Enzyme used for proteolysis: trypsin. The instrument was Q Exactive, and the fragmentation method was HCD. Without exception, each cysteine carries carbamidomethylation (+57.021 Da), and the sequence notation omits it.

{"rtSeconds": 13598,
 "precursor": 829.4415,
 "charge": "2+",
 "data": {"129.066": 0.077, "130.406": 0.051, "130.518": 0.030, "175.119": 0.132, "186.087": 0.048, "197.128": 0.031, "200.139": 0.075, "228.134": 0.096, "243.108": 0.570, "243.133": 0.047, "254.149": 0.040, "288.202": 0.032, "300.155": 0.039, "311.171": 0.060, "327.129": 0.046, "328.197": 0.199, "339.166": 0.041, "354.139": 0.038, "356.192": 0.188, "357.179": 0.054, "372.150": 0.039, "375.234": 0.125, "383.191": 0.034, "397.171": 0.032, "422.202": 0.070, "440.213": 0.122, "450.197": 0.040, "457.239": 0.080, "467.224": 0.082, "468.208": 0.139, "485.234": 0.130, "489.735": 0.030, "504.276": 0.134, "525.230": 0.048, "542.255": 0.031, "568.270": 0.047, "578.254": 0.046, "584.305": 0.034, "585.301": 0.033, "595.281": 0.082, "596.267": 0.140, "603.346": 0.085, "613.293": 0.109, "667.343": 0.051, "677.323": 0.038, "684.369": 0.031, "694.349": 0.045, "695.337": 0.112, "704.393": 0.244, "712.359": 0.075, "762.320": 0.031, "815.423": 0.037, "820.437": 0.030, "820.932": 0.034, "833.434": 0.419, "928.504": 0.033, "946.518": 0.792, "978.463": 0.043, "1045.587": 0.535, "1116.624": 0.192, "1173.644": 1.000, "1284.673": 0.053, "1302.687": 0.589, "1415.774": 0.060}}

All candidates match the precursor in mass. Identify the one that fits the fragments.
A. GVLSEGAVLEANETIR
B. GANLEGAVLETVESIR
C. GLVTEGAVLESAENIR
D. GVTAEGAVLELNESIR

Answer: B
Per candidate, the matched b and y ions number 2 for A, 20 for B, 2 for C and 4 for D.

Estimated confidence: 0.99
Annotation: 129.066 b2 | 175.119 y1 | 186.087 int AN | 200.139 int NL-CO | 228.134 int NL | 243.108 b3 | 243.133 int LE | 288.202 y2 | 300.155 int LEG | 328.197 a4 | 339.166 b4-NH3 | 356.192 b4 | 375.234 y3 | 457.239 a5 | 467.224 b5-H2O | 468.208 b5-NH3 | 485.234 b5 | 504.276 y4 | 525.230 b6-NH3 | 542.255 b6 | 585.301 a7 | 595.281 b7-H2O | 596.267 b7-NH3 | 603.346 y5 | 613.293 b7 | 684.369 a8 | 694.349 b8-H2O | 695.337 b8-NH3 | 704.393 y6 | 712.359 b8 | 815.423 y7-H2O | 820.437 parent-H2O²⁺ | 820.932 parent-NH3²⁺ | 833.434 y7 | 928.504 y8-H2O | 946.518 y8 | 1045.587 y9 | 1116.624 y10 | 1173.644 y11 | 1284.673 y12-H2O | 1302.687 y12 | 1415.774 y13